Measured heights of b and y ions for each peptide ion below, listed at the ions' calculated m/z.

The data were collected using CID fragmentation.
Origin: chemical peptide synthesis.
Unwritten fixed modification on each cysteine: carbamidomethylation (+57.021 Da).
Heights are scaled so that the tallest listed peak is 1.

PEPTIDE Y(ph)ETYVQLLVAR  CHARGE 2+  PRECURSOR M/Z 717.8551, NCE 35
#1 246.156=0.27 = y2
#2 345.224=0.39 = y3
#3 373.080=0.13 = b2
#4 399.763=0.01 = y7 2+
#5 458.309=0.36 = y4
#6 474.127=0.15 = b3
#7 531.819=0.10 = y9 2+
#8 571.393=0.27 = y5
#9 596.340=0.34 = y10 2+
#10 637.191=0.11 = b4
#11 699.451=1.00 = y6
#12 736.259=0.29 = b5
#13 798.520=0.47 = y7
#14 864.318=0.13 = b6
#15 961.583=0.28 = y8
#16 977.402=0.31 = b7
#17 1062.631=0.34 = y9
#18 1090.486=0.45 = b8
#19 1189.554=0.48 = b9
#20 1191.673=0.03 = y10
#21 1260.591=0.14 = b10

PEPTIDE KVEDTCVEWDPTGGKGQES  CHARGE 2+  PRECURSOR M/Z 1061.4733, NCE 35
#1 357.213=0.01 = b3
#2 472.240=0.07 = b4
#3 548.267=0.02 = y5
#4 573.288=0.02 = b5
#5 605.289=0.05 = y6
#6 645.784=0.01 = y12 2+
#7 662.310=0.09 = y7
#8 733.319=0.02 = b6
#9 763.358=0.03 = y8
#10 825.857=0.01 = y15 2+
#11 832.387=0.12 = b7
#12 851.891=0.02 = b15 2+
#13 860.411=1.00 = y9
#14 880.401=0.02 = b16 2+
#15 944.431=0.10 = b17 2+
#16 947.892=0.02 = y17 2+
#17 961.430=0.18 = b8
#18 975.438=0.16 = y10
#19 997.426=0.04 = y18 2+
#20 1008.952=0.38 = b18 2+
#21 1147.509=0.18 = b9
#22 1161.517=0.13 = y11
#23 1262.536=0.95 = b10
#24 1290.560=0.13 = y12
#25 1389.628=0.05 = y13
#26 1460.636=0.06 = b12
#27 1517.658=0.02 = b13
#28 1549.659=0.03 = y14
#29 1574.679=0.03 = b14
#30 1650.706=0.15 = y15
#31 1702.774=0.03 = b15
#32 1765.733=0.04 = y16
#33 1894.776=0.02 = y17

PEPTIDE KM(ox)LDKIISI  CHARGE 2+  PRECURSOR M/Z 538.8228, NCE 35
#1 219.134=0.66 = y2
#2 276.138=0.09 = b2
#3 332.218=0.15 = y3
#4 373.217=0.09 = b6 2+
#5 389.222=0.13 = b3
#6 429.760=0.94 = b7 2+
#7 445.302=0.02 = y4
#8 473.276=0.65 = b8 2+
#9 474.775=0.06 = y8 2+
#10 504.249=0.21 = b4
#11 573.397=0.14 = y5
#12 632.344=0.15 = b5
#13 688.424=0.08 = y6
#14 745.428=0.42 = b6
#15 801.508=0.32 = y7
#16 858.512=1.00 = b7
#17 945.544=0.05 = b8
#18 948.543=0.78 = y8

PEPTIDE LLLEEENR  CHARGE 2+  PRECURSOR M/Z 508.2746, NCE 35
#1 175.119=0.02 = y1
#2 227.175=0.39 = b2
#3 289.162=0.05 = y2
#4 340.259=0.10 = b3
#5 395.190=0.26 = y6 2+
#6 418.204=0.08 = y3
#7 451.733=0.11 = y7 2+
#8 469.302=0.09 = b4
#9 547.247=0.22 = y4
#10 598.345=0.03 = b5
#11 676.290=0.40 = y5
#12 727.387=0.03 = b6
#13 789.374=1.00 = y6
#14 841.430=0.01 = b7
#15 902.458=0.04 = y7

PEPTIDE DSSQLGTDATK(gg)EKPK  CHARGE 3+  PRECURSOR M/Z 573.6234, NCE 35
#1 203.066=0.03 = b2
#2 244.166=0.02 = y2
#3 372.261=0.02 = y3
#4 418.157=0.02 = b4
#5 458.267=0.02 = y7 2+
#6 515.780=0.03 = y8 2+
#7 531.241=0.09 = b5
#8 594.815=1.00 = y10 2+
#9 651.357=0.66 = y11 2+
#10 715.386=0.17 = y12 2+
#11 758.902=0.85 = y13 2+

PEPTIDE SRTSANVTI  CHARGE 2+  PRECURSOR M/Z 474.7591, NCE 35
#1 233.150=0.50 = y2
#2 244.140=0.02 = b2
#3 332.218=0.03 = y3
#4 345.188=0.01 = b3
#5 358.688=0.09 = b7 2+
#6 409.212=1.00 = b8 2+
#7 432.220=0.02 = b4
#8 446.261=0.03 = y4
#9 503.257=0.04 = b5
#10 617.300=0.07 = b6
#11 705.378=0.03 = y7
#12 716.369=0.79 = b7
#13 817.416=0.32 = b8

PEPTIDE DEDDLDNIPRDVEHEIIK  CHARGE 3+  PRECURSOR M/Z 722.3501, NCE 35
#1 245.077=0.07 = b2
#2 360.104=0.03 = b3
#3 434.250=0.01 = y7 2+
#4 475.131=0.04 = b4
#5 569.814=0.01 = y9 2+
#6 588.215=0.04 = b5
#7 618.341=0.23 = y10 2+
#8 639.382=0.03 = y5
#9 649.778=0.01 = b11 2+
#10 674.883=0.07 = y11 2+
#11 699.313=0.01 = b12 2+
#12 703.242=0.04 = b6
#13 731.904=0.06 = y12 2+
#14 768.425=0.03 = y6
#15 789.418=0.37 = y13 2+
#16 817.285=0.02 = b7
#17 832.363=0.01 = b14 2+
#18 845.960=0.23 = y14 2+
#19 903.473=0.30 = y15 2+
#20 930.369=0.06 = b8
#21 953.427=0.05 = b16 2+
#22 960.987=1.00 = y16 2+
#23 982.520=0.01 = y8
#24 1009.969=0.05 = b17 2+

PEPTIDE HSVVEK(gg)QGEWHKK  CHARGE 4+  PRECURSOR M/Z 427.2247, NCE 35
#1 147.113=0.08 = y1
#2 206.637=0.06 = y3 2+
#3 212.121=0.04 = b4 2+
#4 225.098=0.29 = b2
#5 243.134=0.08 = y5 3+
#6 262.142=0.01 = y6 3+
#7 275.208=0.08 = y2
#8 276.642=0.24 = b5 2+
#9 299.677=0.87 = y4 2+
#10 304.828=0.05 = y7 3+
#11 324.167=0.79 = b3
#12 327.170=0.04 = b8 3+
#13 364.198=0.05 = y5 2+
#14 370.184=0.09 = b9 3+
#15 385.540=0.78 = y8 3+
#16 392.709=1.00 = y6 2+
#17 397.711=0.49 = b6 2+
#18 412.267=0.18 = y3
#19 456.738=0.59 = y7 2+
#20 461.741=0.38 = b7 2+
#21 477.897=0.11 = b11 3+
#22 490.251=0.06 = b8 2+
#23 494.600=0.09 = y11 3+
#24 520.595=0.86 = b12 3+
#25 523.611=0.20 = y12 3+
#26 552.278=0.65 = b5
#27 554.773=0.22 = b9 2+
#28 577.807=0.78 = y8 2+
#29 598.346=0.09 = y4
#30 642.328=0.49 = y9 2+
#31 647.812=0.08 = b10 2+
#32 691.862=0.17 = y10 2+
#33 716.342=0.02 = b11 2+
#34 727.389=0.02 = y5
#35 784.410=0.04 = y6
#36 784.913=0.03 = y12 2+
#37 794.416=0.02 = b6

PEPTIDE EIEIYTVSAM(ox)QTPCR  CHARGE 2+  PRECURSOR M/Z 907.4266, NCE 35
#1 335.150=0.01 = y2
#2 372.177=0.06 = b3
#3 432.202=0.65 = y3
#4 483.710=0.02 = y8 2+
#5 485.261=0.03 = b4
#6 533.250=0.20 = y4
#7 648.324=0.07 = b5
#8 661.309=0.23 = y5
#9 665.300=0.04 = y11 2+
#10 721.842=0.04 = y12 2+
#11 749.372=0.08 = b6
#12 786.363=0.05 = y13 2+
#13 808.344=0.35 = y6
#14 842.905=0.05 = y14 2+
#15 848.440=0.24 = b7
#16 879.381=0.40 = y7
#17 935.472=0.05 = b8
#18 966.413=1.00 = y8
#19 1006.509=0.04 = b9
#20 1065.482=0.15 = y9
#21 1153.545=0.09 = b10
#22 1166.529=0.34 = y10
#23 1281.603=0.15 = b11
#24 1329.593=0.15 = y11
#25 1382.651=0.51 = b12
#26 1442.677=0.05 = y12
#27 1639.734=0.06 = b14

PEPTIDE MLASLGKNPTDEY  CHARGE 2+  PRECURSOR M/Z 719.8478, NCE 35
#1 245.132=0.08 = b2
#2 311.124=0.06 = y2
#3 316.169=0.07 = b3
#4 403.201=0.07 = b4
#5 408.226=0.02 = b8 2+
#6 426.151=0.04 = y3
#7 507.276=0.03 = b10 2+
#8 516.285=0.22 = b5
#9 527.198=0.02 = y4
#10 562.267=0.01 = y10 2+
#11 564.790=0.12 = b11 2+
#12 573.307=0.08 = b6
#13 597.786=0.10 = y11 2+
#14 624.251=0.48 = y5
#15 629.311=0.58 = b12 2+
#16 654.328=0.03 = y12 2+
#17 701.401=0.34 = b7
#18 738.294=0.18 = y6
#19 815.444=0.49 = b8
#20 866.389=0.14 = y7
#21 912.497=0.01 = b9
#22 923.411=1.00 = y8
#23 1013.545=0.21 = b10
#24 1036.495=0.15 = y9
#25 1123.527=0.18 = y10
#26 1128.572=0.34 = b11
#27 1194.564=0.15 = y11
#28 1257.614=0.04 = b12

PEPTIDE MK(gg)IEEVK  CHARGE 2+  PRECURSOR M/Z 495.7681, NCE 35
#1 147.113=0.06 = y1
#2 246.181=0.49 = y2
#3 252.637=0.09 = y4 2+
#4 373.181=0.03 = b5 2+
#5 374.186=0.29 = b2
#6 375.224=0.13 = y3
#7 430.248=0.15 = y6 2+
#8 487.270=0.29 = b3
#9 504.266=0.12 = y4
#10 616.312=0.08 = b4
#11 617.350=1.00 = y5
#12 745.355=0.51 = b5
#13 844.423=0.20 = b6
#14 859.488=0.12 = y6

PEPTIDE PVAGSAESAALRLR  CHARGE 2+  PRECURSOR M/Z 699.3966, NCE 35
#1 197.128=0.04 = b2
#2 268.166=0.18 = b3
#3 288.203=0.21 = y2
#4 325.187=0.06 = b4
#5 393.751=0.30 = y7 2+
#6 412.219=0.18 = b5
#7 444.304=0.12 = y3
#8 458.272=0.07 = y8 2+
#9 483.256=0.09 = b6
#10 493.791=0.04 = y9 2+
#11 537.307=0.15 = y10 2+
#12 555.799=0.12 = b12 2+
#13 557.388=0.12 = y4
#14 565.817=0.30 = y11 2+
#15 601.336=0.87 = y12 2+
#16 612.299=0.78 = b7
#17 628.425=0.13 = y5
#18 650.870=0.40 = y13 2+
#19 770.368=0.16 = b9
#20 786.494=1.00 = y7
#21 841.405=0.06 = b10
#22 915.537=0.18 = y8
#23 954.489=0.12 = b11
#24 986.574=0.16 = y9
#25 1073.606=0.07 = y10
#26 1110.590=0.37 = b12
#27 1130.628=0.10 = y11
#28 1201.665=0.21 = y12
#29 1223.674=0.60 = b13
#30 1300.733=0.04 = y13